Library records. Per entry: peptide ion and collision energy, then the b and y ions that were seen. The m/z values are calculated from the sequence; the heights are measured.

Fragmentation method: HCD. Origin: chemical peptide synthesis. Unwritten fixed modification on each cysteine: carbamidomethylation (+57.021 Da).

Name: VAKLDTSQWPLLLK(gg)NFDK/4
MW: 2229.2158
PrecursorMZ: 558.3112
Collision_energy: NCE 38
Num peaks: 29
147.113 40 y1
171.113 22 b2
262.140 27 y2
299.208 7 b3
358.203 6 b7²⁺
409.208 26 y3
412.292 15 b4
422.232 8 b8²⁺
439.740 8 y6²⁺
496.282 11 y7²⁺
515.272 7 b9²⁺
523.251 73 y4
527.319 17 b5
552.824 4 y8²⁺
563.798 8 b10²⁺
601.351 55 y9²⁺
628.366 24 b6
694.390 7 y10²⁺
695.377 4 b17³⁺
715.398 19 b7
733.424 5 b13²⁺
765.389 93 y5
843.457 54 b8
878.473 94 y6
991.557 100 y7
1029.536 8 b9
1030.562 9 y16²⁺
1104.641 30 y8
1201.694 41 y9

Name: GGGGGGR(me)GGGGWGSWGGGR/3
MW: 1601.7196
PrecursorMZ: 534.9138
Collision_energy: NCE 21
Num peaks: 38
115.050 8 b2
172.072 7 b3
229.093 9 b4
232.140 2 y2
266.635 18 y5²⁺
286.115 5 b5
289.162 14 y3
310.151 14 y6²⁺
338.662 12 y7²⁺
342.662 3 b10²⁺
346.183 88 y4
371.173 7 b11²⁺
431.701 18 y8²⁺
460.212 4 y9²⁺
464.213 75 b12²⁺
488.723 2 y10²⁺
492.723 34 b13²⁺
513.253 7 b7
532.263 70 y5
536.239 50 b14²⁺
545.744 1 y12²⁺
570.274 2 b8
619.295 41 y6
627.296 5 b9
629.279 24 b15²⁺
630.803 3 y13²⁺
657.790 8 b16²⁺
659.313 14 y14²⁺
676.316 100 y7
684.317 6 b10
687.824 34 y15²⁺
716.335 24 y16²⁺
741.339 21 b11
744.846 45 y17²⁺
862.395 5 y8
927.418 19 b12
984.439 12 b13
1071.471 12 b14

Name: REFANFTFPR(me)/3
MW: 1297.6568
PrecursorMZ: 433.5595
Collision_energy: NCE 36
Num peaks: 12
143.597 3 y2²⁺
189.135 99 y1
217.132 9 y3²⁺
286.151 35 b2
286.187 87 y2
433.219 35 b3
433.256 95 y3
504.257 50 b4
534.303 61 y4
618.299 100 b5
681.372 11 y5
765.368 9 b6

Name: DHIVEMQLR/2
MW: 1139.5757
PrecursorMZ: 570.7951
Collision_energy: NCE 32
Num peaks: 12
175.119 5 y1
253.093 100 b2
288.203 1 y2
366.177 31 b3
416.262 2 y3
465.246 4 b4
513.282 9 y8²⁺
547.302 12 y4
594.288 2 b5
676.345 22 y5
775.413 68 y6
888.497 45 y7

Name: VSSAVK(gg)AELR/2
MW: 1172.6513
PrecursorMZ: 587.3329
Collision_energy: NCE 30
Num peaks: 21
175.119 12 y1
187.108 22 b2
274.140 5 b3
288.203 23 y2
345.177 26 b4
365.714 9 y5²⁺
415.248 33 y6²⁺
417.246 16 y3
444.245 7 b5
450.767 22 y7²⁺
488.283 59 y4
494.283 33 y8²⁺
500.277 5 b9²⁺
537.799 37 y9²⁺
686.383 6 b6
730.421 100 y5
757.420 2 b7
829.489 57 y6
900.526 34 y7
987.558 58 y8
1074.590 27 y9

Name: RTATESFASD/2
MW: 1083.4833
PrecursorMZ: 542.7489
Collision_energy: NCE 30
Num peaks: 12
134.045 19 y1
221.077 100 y2
292.114 8 y3
323.661 8 b6²⁺
397.196 6 b7²⁺
432.714 12 b8²⁺
476.230 9 b9²⁺
559.283 15 b5
646.315 40 b6
793.384 85 b7
864.421 96 b8
951.453 8 b9

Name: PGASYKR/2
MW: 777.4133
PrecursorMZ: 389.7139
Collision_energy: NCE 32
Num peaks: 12
155.081 21 b2
175.119 26 y1
226.119 6 b3
277.158 2 y4²⁺
303.214 4 y2
312.677 1 y5²⁺
313.151 1 b4
341.188 5 y6²⁺
466.277 6 y3
553.309 16 y4
624.346 23 y5
681.368 100 y6

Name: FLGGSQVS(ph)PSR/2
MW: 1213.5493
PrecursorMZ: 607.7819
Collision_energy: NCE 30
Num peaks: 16
175.119 8 y1
261.160 34 b2
318.181 6 b3
359.204 29 y3
377.168 1 y6²⁺
420.684 2 y7²⁺
477.706 4 y9²⁺
526.202 17 y4
534.248 10 y10²⁺
590.293 3 b6
625.271 9 y5
753.329 3 y6
840.361 8 y7
897.383 7 y8
954.404 100 y9
1067.488 9 y10

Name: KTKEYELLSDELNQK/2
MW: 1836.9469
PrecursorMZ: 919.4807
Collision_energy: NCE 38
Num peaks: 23
147.113 39 y1
230.150 78 b2
275.171 50 y2
358.245 17 b3
389.214 100 y3
417.204 11 y7²⁺
487.287 11 b4
502.298 53 y4
530.288 11 y9²⁺
604.314 11 b10²⁺
631.341 36 y5
650.351 11 b5
746.368 25 y6
779.393 25 b6
833.400 42 y7
892.477 39 b7
946.484 33 y8
1005.562 28 b8
1059.568 19 y9
1188.611 11 y10
1207.620 17 b10
1336.663 22 b11
1351.674 17 y11

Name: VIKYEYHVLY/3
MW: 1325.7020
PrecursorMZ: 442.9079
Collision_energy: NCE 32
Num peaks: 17
182.081 100 y1
213.160 28 b2
295.165 29 y2
347.682 5 y5²⁺
467.245 97 b7²⁺
504.318 5 b4
516.779 12 b8²⁺
531.293 7 y4
557.782 8 y8²⁺
614.324 2 y9²⁺
633.361 9 b5
694.356 14 y5
796.424 37 b6
823.398 3 y6
933.483 56 b7
986.462 12 y7
1032.551 4 b8

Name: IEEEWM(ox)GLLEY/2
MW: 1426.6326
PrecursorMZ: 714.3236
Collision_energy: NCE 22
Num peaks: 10
182.081 100 y1
243.134 48 b2
311.124 35 y2
424.208 24 y3
741.349 17 y6
834.334 24 b6
891.355 18 b7
1004.439 91 b8
1117.523 58 b9
1246.566 57 b10

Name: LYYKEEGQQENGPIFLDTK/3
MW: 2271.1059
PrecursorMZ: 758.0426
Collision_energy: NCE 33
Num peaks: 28
147.113 25 y1
248.160 98 y2
277.155 56 b2
363.187 58 y3
417.242 11 y7²⁺
440.218 11 b3
476.271 55 y4
506.243 5 b8²⁺
568.313 4 b4
570.272 7 b9²⁺
623.340 100 y5
634.793 4 b10²⁺
697.356 9 b5
720.326 7 b12²⁺
826.398 16 b6
833.477 45 y7
883.420 11 b7
890.498 55 y8
916.955 5 y16²⁺
998.487 11 y17²⁺
1004.541 51 y9
1011.478 24 b8
1133.584 22 y10
1139.537 7 b9
1261.642 4 y11
1268.579 4 b10
1382.622 4 b11
1446.722 4 y13